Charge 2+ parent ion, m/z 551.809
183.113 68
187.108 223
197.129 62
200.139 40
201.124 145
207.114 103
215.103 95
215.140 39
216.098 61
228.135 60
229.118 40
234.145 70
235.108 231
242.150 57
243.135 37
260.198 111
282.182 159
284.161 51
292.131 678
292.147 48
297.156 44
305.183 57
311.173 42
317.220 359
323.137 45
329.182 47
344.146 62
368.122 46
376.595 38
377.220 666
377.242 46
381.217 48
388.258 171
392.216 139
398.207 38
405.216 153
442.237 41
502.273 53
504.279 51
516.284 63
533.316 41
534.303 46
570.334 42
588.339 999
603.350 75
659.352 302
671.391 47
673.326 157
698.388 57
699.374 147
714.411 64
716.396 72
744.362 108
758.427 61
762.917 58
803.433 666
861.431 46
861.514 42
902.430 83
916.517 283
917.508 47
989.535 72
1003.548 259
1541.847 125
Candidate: VSLSQPVSASK [very strong]
Elemental formula: C47H83N13O17
Calculated monoisotopic mass: 1101.6030 Da
Source protein: Regulatory protein SIR4 (SIR4, P11978)
Taxon: Saccharomyces cerevisiae
Order taken from the database: P6-V7, S10-K11
Fragment annotation:
ion	m/z
b2	187.108
y2	234.145
b3-H2O	282.182
int PVS	284.161
y3	305.183
int LSQ-H2O	311.173
int LSQ	329.182
y4	392.216
y10++	502.273
y6-H2O	570.334
y6	588.339
y7-H2O	698.388
y7-NH3	699.374
y7	716.396
y8	803.433
y9	916.517
y10	1003.548

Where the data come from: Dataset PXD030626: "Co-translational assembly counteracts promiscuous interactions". Organism of origin: Saccharomyces cerevisiae. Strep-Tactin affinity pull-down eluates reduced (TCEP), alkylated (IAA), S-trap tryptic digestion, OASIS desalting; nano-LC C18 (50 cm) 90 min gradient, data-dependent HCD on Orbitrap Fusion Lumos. The sample: material: affinity pull-down eluate. Protein cleavage by trypsin. Instrument of acquisition: Orbitrap Fusion Lumos. Multiply charged fragments may be listed at their singly charged m/z, since the data were charge-deconvoluted.